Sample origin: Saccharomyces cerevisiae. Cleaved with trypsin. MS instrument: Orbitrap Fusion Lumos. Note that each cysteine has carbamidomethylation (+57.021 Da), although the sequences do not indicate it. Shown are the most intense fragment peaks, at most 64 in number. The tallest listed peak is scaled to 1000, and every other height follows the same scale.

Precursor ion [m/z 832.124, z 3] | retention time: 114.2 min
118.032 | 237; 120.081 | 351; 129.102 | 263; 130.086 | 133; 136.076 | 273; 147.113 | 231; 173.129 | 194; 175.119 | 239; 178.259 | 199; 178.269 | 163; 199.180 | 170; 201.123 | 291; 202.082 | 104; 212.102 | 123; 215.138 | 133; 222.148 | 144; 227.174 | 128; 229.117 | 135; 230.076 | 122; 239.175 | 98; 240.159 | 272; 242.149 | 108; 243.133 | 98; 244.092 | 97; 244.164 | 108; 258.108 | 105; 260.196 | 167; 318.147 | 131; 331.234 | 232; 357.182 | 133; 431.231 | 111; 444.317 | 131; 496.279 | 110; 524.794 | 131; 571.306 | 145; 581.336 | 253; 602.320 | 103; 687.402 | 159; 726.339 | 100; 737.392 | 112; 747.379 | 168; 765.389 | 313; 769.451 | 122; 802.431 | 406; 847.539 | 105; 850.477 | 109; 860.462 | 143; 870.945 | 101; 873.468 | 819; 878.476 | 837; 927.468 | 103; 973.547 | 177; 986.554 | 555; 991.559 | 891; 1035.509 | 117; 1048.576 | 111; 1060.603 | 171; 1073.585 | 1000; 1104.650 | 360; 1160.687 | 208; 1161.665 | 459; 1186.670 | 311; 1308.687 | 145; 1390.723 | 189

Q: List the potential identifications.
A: EQIHGSIIILGM(ox)LSLADNEIALK
Certainty: 99%
Alternative assignments: none

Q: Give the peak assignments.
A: 147.113 y1+ | 260.196 y2+ | 331.234 y3+ | 444.317 y4+ | 687.402 y6+ | 802.431 y7+ | 873.468 y8+ | 986.554 y9+ | 1073.585 y10+ | 1186.670 y11+ | 1390.723 y13+ | 258.108 b2+ | 765.389 b7+ | 878.476 b8+ | 991.559 b9+ | 496.279 b9++ | 1104.650 b10+ | 1161.665 b11+ | 581.336 b11++ | 1308.687 b12+ | 129.102 y1-H2O+ | 130.086 y1-NH3+ | 318.147 b6-NH3++ | 747.379 b7-H2O+ | 860.462 b8-H2O+ | 431.231 b8-NH3++ | 973.547 b9-H2O+ | 737.392 a7+ | 850.477 a8+ | 173.129 int SI-CO | 199.180 int II-CO | 201.123 int SI | 202.082 int DN-CO | 215.138 int EI-CO | 227.174 int II | 230.076 int DN | 242.149 int QI | 243.133 int EI | 244.092 int NE

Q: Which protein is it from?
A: Condensin complex subunit 1 (YCS4, Q06156), residues 698 to 720.

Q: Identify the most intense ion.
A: m/z 1073.585: y10+, the last 10 residues (SLADNEIALK), charge 1+.